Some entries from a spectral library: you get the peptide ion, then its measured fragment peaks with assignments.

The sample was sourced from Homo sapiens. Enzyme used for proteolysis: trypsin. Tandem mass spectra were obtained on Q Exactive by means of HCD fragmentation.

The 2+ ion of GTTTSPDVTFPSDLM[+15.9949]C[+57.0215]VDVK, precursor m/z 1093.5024
120.081|7 (imm(F))
129.103|11 (y1-H2O)
130.087|9 (y1-NH3)
147.113|19 (y1)
159.077|9 (b2)
171.076|15
185.092|29 (int. SP)
213.087|31 (int. PD)
223.108|8
224.104|11
228.098|8
242.113|22 (b3-H2O)
246.182|23 (y2)
272.126|10
284.162|9
300.119|13 (int. SPD)
312.156|30 (int. PDV)
325.151|10
343.162|23 (b4-H2O)
361.209|15 (y3)
367.161|8
368.159|8
371.194|8
377.148|9
380.146|12
386.170|9
394.172|36
395.197|16
399.188|8 (int. SPDV)
412.183|45
413.202|17 (int. PDVT)
430.192|35 (b5-H2O)
448.205|9 (b5)
500.234|8
532.278|8
542.262|13
560.275|14 (int. PDVTF)
620.304|15 (y5)
723.336|10
741.346|11 (b8-H2O)
759.357|9 (b8)
767.347|10 (y6)
842.389|8 (b9-H2O)
869.907|8 (y15++)
870.390|9
880.429|11 (y7)
934.363|11
989.464|11 (b10-H2O)
1033.434|8
1082.474|9
1115.542|40 (y10-CH4SO)
1116.519|16
1179.540|100 (y10)
1182.525|8
1262.609|13 (y11-CH4SO)
1299.672|9
1300.662|10
1326.606|40 (y11)
1363.652|16 (y12-CH4SO)
1427.648|39 (y12)
1526.702|8
1674.805|14 (y15-CH4SO)
1738.806|33 (y15)
1740.817|12
Est. probability: 99%

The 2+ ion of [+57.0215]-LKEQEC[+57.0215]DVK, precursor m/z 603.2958
101.071|2 (imm(Q))
102.055|2 (imm(E))
110.072|5
129.102|65 (y1-H2O)
130.086|11 (y1-NH3)
141.102|17
143.118|100 (a1)
144.102|5
147.113|21 (y1)
158.093|1
166.087|2
167.093|5
175.119|4
187.108|2
199.070|1
213.122|1
217.083|1
218.139|6
228.171|5 (y2-H2O)
230.077|2
240.134|2
246.182|31 (y2)
254.187|13
273.120|2
275.208|2
276.066|2 (int. C[+57.0215]D)
286.141|1
295.129|2
299.208|12 (b2)
343.108|1
369.140|2
376.163|4
399.185|2
405.110|1 (int. EC[+57.0215]D)
417.197|4
428.251|5 (b3)
518.242|6 (y8++)
521.242|6 (y4)
572.354|2
580.784|2
585.276|1
632.235|1
650.286|7 (y5)
760.322|1
761.304|4
778.340|7 (y6)
790.302|2
889.370|8 (y7-H2O)
907.384|37 (y7)
909.374|2
960.402|7 (b7)
1035.481|14 (y8)
1045.458|1
Est. probability: 90%

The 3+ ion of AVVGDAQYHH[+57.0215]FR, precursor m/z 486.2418
100.076|2
100.112|3
101.071|5 (imm(Q))
110.071|7 (imm(H))
120.081|4 (imm(F))
127.050|2
129.102|9 (int. VG-CO)
130.086|2
133.043|2
136.076|12 (imm(Y))
140.144|2
141.103|4
143.118|100 (a2)
147.113|2
157.097|3 (int. VG)
167.093|6
171.113|37 (b2)
171.149|5
173.056|2 (int. GD)
175.119|16 (y1)
187.072|2 (int. DA)
200.103|5 (int. AQ)
204.160|3
216.098|2
243.108|2
244.093|4 (int. GDA)
249.160|5
256.202|3
260.197|2
261.119|2
272.124|9 (int. VGD)
284.197|3
315.128|2 (int. DAQ)
315.167|2
322.188|17 (y2)
327.169|2 (y4++)
343.162|3 (int. VGDA)
354.141|2
372.153|3 (int. GDAQ)
380.264|2
408.699|2 (y5++)
464.218|3 (y6-NH3++)
468.317|9
499.239|3 (y3-NH3)
508.247|10 (y7++)
515.257|2
516.268|19 (y3)
529.268|2
565.760|4 (y8++)
585.761|2 (y9-NH3++)
594.271|17 (y9++)
604.336|2
635.294|2 (y10-NH3++)
643.805|14 (y10++)
653.327|16 (y4)
672.275|2
696.360|4
717.424|2
771.336|2
816.390|12 (y5)
866.352|2
944.445|4 (y6)
965.413|2
1187.516|2
Est. probability: 90%

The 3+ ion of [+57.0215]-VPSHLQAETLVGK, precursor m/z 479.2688
101.071|5 (imm(Q))
102.055|3 (imm(E))
110.071|14 (imm(H))
113.071|5
120.081|5
129.102|100 (a1)
130.086|6 (y1-NH3)
131.081|13
133.086|15
135.091|4
136.076|8
140.143|2
141.066|3
141.102|3
147.113|10 (y1)
158.092|11
169.097|6
177.114|4
179.117|3
186.123|5 (y2-H2O)
187.108|3 (y2-NH3)
187.144|8 (int. TL-CO)
199.144|7
199.181|3
200.102|2 (int. QA)
200.139|3
204.134|20 (y2)
215.139|3 (int. TL)
218.150|4
225.098|4 (int. SH)
226.155|3 (a2)
227.139|3
234.144|3
240.134|2
244.165|38
272.161|8
282.181|6
303.203|7 (y3)
304.140|3 (int. PSH-H2O)
322.151|4 (int. PSH)
325.222|2
333.213|4
343.196|2
353.218|4
366.177|2
381.250|3
424.290|2
431.241|3
431.572|3
435.234|2 (int. PSHL)
452.290|3
461.289|4
517.334|3 (y5)
548.315|4 (y10++)
591.833|2 (y11++)
614.388|10
640.353|5 (y12++)
640.855|5 (y12++ M+1)
685.423|17
717.410|4 (y7)
845.468|4 (y8)
864.420|2
958.548|3 (y9)
959.527|2
Est. probability: 85%

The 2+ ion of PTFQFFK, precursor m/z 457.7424
101.060|3
101.071|12 (imm(Q))
102.055|5
103.054|4
103.076|7
109.065|3
111.044|19
113.060|7
116.071|3
120.081|68 (imm(F))
123.011|4
126.091|4
129.055|3
129.102|25 (y1-H2O)
130.086|19 (y1-NH3)
131.070|7
133.065|5
133.086|100
137.060|5
140.143|4
143.118|3
147.101|6
147.113|26 (y1)
151.097|8
155.070|20
165.102|4
171.113|44 (a2)
173.082|3
175.096|5
177.112|22
181.098|10 (b2-H2O)
191.127|4
195.123|8
199.094|5
199.111|15 (b2)
221.127|8 (int. TF-CO)
231.113|5 (int. TF-H2O)
239.149|4
243.122|7
245.129|4
248.139|4 (int. FQ-CO)
249.124|6 (int. TF)
259.107|3
267.151|5
276.135|26 (int. FQ)
283.175|4
287.148|5
294.182|22 (y2)
328.167|5 (b3-H2O)
331.175|3
346.175|3 (b3)
363.201|4
377.183|12 (int. TFQ)
378.182|5
381.200|6
423.203|12 (int. FQF)
441.250|19 (y3)
474.234|10 (b4)
524.253|7 (int. TFQF)
552.284|8 (y4-NH3)
569.310|8 (y4)
621.301|4 (b5)
716.376|25 (y5)
817.425|39 (y6)
Est. probability: 99%